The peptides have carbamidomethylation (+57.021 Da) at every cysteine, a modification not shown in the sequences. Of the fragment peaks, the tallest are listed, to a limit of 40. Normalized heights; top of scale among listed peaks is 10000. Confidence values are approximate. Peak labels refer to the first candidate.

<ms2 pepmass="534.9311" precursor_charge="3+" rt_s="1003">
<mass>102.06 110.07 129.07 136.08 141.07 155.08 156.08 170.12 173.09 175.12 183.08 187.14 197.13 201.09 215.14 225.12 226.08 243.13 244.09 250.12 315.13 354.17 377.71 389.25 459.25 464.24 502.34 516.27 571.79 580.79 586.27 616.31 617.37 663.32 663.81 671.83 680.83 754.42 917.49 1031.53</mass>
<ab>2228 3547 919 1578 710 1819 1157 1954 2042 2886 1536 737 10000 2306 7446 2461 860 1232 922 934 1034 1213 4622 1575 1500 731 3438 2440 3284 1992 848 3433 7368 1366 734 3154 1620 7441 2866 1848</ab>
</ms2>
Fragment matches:
175.12  y1
389.25  y2
502.34  y3
617.37  y4
754.42  y5
377.71  y5++
917.49  y6
459.25  y6++
1031.53  y7
516.27  y7++
580.79  y8++
616.31  y9++
680.83  y10++
243.13  b2
571.79  y8-H2O++
671.83  y10-H2O++
225.12  b2-H2O
354.17  b3-H2O
102.06  a1
215.14  a2
173.09  EA-CO internal
183.08  EA-H2O internal
201.09  EA internal
226.08  EN-H2O internal
244.09  EN internal
315.13  AEN internal
110.07  imm. H
136.08  imm. Y
Suggested sequence: ELEAENYHDIK[+86.0368]R (90%)
Mods: hydroxyisobutyrylation on K11; Monoisotopic mass: 1601.7685 Da; Matched intensity: 78%; Bonds covered: 10 of 11; Protein: Spectrin beta chain, non-erythrocytic 1 (Sptbn1, Q62261); Taxon: Mus musculus; Residues the ladder does not order: E1-L2

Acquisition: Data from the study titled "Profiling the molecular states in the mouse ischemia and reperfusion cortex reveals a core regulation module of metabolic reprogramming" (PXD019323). The sample was taken from Mus musculus. Cleaved with trypsin. Peptides were fragmented with HCD and the spectra were recorded on Q Exactive Plus.